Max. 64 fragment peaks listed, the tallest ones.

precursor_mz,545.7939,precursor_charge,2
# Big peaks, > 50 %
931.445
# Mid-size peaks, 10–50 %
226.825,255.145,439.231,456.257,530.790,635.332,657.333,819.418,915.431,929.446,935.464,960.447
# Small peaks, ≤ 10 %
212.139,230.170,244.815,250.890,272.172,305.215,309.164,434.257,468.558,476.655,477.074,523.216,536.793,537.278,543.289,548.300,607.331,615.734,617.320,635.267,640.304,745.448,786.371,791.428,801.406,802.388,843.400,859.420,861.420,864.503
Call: (tmtpro)-ENSPSPR
P(correct): 0.98
Calculated mass: 1089.5739 Da; Bonds covered: 4 of 6; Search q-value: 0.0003; Protein match: Uncharacterized protein (Bd0225, Q6MR73); Protein positions: 277-283; Species: Bdellovibrio bacteriovorus; Precursor neutral mass: 1089.573 Da; Stretches of unproven order: P4-S5, P6-R7
Labelled peaks: 272.172 -> y2, 456.257 -> y4, 543.289 -> y5, 657.333 -> y6, 434.257 -> b1, 548.300 -> b2, 635.332 -> b3, 819.418 -> b5, 255.145 -> y2-NH3, 439.231 -> y4-NH3, 640.304 -> y6-NH3, 617.320 -> b3-H2O, 801.406 -> b5-H2O, 802.388 -> b5-NH3, 536.793 -> precursor-H2O²⁺, 537.278 -> precursor-NH3²⁺, 305.215 -> whole tag

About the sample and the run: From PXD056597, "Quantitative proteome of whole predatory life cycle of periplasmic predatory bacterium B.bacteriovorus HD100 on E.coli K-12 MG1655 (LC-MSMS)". The sample material stems from Bdellovibrio bacteriovorus HD100. The sample: strain: HD100 and K-12 MG1655; material: cell pellet; genotype: wild type; medium: Ca/HEPES buffer. The digest was prepared with trypsin. Run on Orbitrap Fusion Lumos.